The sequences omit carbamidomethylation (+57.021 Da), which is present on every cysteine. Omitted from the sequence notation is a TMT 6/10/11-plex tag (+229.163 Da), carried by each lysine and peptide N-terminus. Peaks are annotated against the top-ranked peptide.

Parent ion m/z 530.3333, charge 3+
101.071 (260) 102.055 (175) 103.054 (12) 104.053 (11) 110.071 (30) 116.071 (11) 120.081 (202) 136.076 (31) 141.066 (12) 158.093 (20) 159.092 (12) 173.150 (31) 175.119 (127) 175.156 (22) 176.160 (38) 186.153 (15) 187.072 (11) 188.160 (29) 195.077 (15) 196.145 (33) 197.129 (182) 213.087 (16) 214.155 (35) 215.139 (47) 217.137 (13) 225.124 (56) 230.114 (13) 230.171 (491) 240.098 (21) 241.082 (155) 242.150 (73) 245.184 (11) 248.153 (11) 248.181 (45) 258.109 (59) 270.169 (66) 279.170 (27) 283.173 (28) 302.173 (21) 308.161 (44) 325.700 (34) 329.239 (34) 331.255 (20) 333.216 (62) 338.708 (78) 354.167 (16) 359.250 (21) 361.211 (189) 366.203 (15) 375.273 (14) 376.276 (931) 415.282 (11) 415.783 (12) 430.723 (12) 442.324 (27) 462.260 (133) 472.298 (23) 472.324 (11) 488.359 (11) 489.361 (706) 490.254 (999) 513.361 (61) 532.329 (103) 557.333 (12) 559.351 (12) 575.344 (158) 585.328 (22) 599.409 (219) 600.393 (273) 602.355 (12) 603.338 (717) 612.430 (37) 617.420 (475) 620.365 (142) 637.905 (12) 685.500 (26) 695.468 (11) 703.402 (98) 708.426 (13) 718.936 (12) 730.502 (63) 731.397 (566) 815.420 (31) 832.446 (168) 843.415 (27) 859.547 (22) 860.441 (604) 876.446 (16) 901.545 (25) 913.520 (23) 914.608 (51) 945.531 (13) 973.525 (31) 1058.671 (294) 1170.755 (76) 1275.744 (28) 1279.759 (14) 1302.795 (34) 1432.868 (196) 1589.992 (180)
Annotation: 175.12 (y1+), 532.33 (y4+), 559.35 (y7++), 472.30 (b2+), 415.28 (b3++), 1170.76 (b6+), 158.09 (y1-NH3+), 102.06 (immonium E), 104.05 (immonium M), 230.17 (intact tag)
Call: LEKLDIMIR
Estimated probability: 0.90
Also possible: none
Modifications: only the fixed ones
Monoisotopic mass: 1587.9788 Da
Precursor error: -0.4 ppm
Intensity explained: 10%
Bonds covered: 5 of 8
Residues the ladder does not order: L1-E2, L4-D5, M7-I8

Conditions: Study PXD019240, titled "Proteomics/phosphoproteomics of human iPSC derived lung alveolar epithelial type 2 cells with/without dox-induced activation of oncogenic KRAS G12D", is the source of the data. The sample was obtained from Homo sapiens. Experimental condition: strain: iPSC line with NKX2-1 GFP and SFTPC tdTomato reporters; material: iPSC-derived alveolar epithelial type 2 cells; genotype: doxycycline-inducible KRAS G12D in AAVS1; extract: whole proteome; tmt mix: doxycycline vs vehicle. The digestion used trypsin. The instrument was Q Exactive HF-X. Fragment peaks have been charge-reduced to 1+ wherever their charge could be determined.